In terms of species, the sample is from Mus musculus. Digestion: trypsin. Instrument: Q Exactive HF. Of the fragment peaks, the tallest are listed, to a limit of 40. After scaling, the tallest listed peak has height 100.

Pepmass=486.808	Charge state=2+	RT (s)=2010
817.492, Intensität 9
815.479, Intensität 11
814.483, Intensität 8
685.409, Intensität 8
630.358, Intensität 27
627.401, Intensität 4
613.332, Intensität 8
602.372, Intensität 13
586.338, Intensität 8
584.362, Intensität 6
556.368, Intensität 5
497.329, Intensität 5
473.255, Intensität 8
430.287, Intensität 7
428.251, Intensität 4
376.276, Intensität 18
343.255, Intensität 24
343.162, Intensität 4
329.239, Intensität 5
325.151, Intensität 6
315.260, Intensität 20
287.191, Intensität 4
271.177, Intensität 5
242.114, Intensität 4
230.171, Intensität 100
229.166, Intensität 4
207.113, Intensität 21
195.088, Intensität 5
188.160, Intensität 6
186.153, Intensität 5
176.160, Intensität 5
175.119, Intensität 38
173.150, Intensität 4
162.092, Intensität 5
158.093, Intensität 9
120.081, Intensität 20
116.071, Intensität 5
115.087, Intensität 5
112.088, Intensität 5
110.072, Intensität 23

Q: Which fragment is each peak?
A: 175.119: y1+ +R | 630.358: y6+ | 343.255: b1+ +[+229.1629]-I | 497.329: b3+ +PG | 584.362: b4+ +S | 685.409: b5+ +T | 158.093: y1-NH3+ | 271.177: y2-NH3+ | 613.332: y6-NH3+ | 315.260: a1+ | 556.368: a4+ | 242.114: int PGS | 343.162: int PGST | 112.088: R-NH3 immonium | 230.171: whole tag

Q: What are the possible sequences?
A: [+229.1629]-IPGSTLR (secure, 98%)

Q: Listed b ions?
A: b1, b3, b4 and b5.

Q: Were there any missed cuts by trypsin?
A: No site was missed.

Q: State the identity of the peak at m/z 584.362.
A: What appears at m/z 584.362 is b4+, namely the first 4 residues (IPGS), charge 1+.